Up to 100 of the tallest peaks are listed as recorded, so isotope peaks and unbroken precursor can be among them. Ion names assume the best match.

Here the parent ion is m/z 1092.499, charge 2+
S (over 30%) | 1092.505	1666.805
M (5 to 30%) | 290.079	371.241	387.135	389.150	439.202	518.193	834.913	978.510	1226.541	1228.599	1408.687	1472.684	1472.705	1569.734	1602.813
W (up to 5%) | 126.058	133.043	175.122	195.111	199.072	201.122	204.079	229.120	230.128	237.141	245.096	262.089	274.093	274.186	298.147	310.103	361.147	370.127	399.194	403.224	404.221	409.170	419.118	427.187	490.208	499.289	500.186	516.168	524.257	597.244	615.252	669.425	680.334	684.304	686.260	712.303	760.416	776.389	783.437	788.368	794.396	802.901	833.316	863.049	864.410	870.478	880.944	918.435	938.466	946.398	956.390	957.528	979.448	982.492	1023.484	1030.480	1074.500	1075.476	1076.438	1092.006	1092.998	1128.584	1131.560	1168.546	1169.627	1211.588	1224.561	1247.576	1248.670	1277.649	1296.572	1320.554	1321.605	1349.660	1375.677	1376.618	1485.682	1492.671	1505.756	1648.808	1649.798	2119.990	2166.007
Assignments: imm C(cam) = 133.043, y1 = 175.122, a2 = 201.122, b2 = 229.120, int PM(+15.99) = 245.096, int TC(+57.02) = 262.089, y2 = 274.186, int EC(+57.02) = 290.079, y3 = 371.241, int C(+57.02)EP = 387.135, b3 = 389.150, int PPPM(+15.99) = 439.202, y4 = 499.289, b4-H2O = 500.186, b4 = 518.193, b5-H2O = 597.244, b5 = 615.252, a6 = 684.304, b6 = 712.303, y14-H2O^2+ = 776.389, y7 = 783.437, y8 = 870.478, b8 = 956.390, p^2+ = 1092.505, p^2+ isotope = 1092.998, y10 = 1131.560, y11-NH3 = 1211.588, y11 = 1228.599, y12 = 1375.677, y13 = 1472.705, y14-CH4SO = 1505.756, y14 = 1569.734, y15-CH4SO = 1602.813, y15-H2O = 1648.808, y15-H2O isotope = 1649.798, y15 = 1666.805
Likeliest peptide: VEC(+57.02)EPPPM(+15.99)PTC(+57.02)SNGLQPVR
Assignment confidence: very strong
Molecular formula: C90H146N26O31S3
Matched intensity: 69%
Cleavages seen: 14 of 18
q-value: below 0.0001
Protein's organism: Homo sapiens
Neutral mass: 2182.983 Da
Order not fixed by the main ion series: V1-E2, T10-C11, N13-L15

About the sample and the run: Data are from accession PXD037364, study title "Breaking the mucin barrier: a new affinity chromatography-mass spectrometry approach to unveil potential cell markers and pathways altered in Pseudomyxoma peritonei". The study's record names Homo sapiens and Trypanosoma cruzi cruzi. The peptides result from digestion with trypsin. Mass spectrometer used: TripleTOF 6600.